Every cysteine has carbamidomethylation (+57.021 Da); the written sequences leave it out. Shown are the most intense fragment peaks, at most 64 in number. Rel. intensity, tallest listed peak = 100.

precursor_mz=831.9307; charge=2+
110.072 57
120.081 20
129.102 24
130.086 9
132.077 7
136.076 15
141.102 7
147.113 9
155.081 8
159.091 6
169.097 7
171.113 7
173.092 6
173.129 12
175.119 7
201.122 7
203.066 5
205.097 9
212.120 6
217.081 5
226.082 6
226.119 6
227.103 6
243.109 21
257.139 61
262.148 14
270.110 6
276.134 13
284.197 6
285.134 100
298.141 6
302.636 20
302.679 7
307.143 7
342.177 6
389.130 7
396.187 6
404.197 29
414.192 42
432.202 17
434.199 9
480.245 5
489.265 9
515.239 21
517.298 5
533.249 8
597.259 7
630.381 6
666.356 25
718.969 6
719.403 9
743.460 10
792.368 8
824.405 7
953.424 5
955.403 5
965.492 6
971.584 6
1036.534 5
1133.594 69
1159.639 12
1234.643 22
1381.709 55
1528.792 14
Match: ATDSESTEVILDAALK (90%)
PTMs: none | Chemical formula: C70H119N17O29 | Calculated monoisotopic mass: 1661.8360 Da | Mass error: +6.5 ppm | Explained intensity: 9% | Bonds covered: 6 of 15 | Precursor neutral mass: 1661.847 Da | Residues the ladder does not order: A1-T2, D3-T7, E8-V9, D12-L15
Fragment matches: y1-H2O+ 129.102 | y1-NH3+ 130.086 | y1+ 147.113 | b2-H2O+ 155.081 | b2+ 173.092 | b3-H2O+ 270.110 | y5+ 517.298 | y6+ 630.381 | y7+ 743.460 | y9+ 971.584

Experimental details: The specimen is from Brachypodium distachyon. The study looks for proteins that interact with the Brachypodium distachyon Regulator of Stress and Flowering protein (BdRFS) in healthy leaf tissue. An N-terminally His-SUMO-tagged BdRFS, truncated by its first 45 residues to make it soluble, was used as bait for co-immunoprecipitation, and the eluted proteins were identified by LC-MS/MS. Conditions of this sample: material: leaf; health: healthy; extract: co-immunoprecipitation eluate, in-gel trypsin digest. Protein cleavage by trypsin. Data were collected with HCD fragmentation on Q Exactive HF.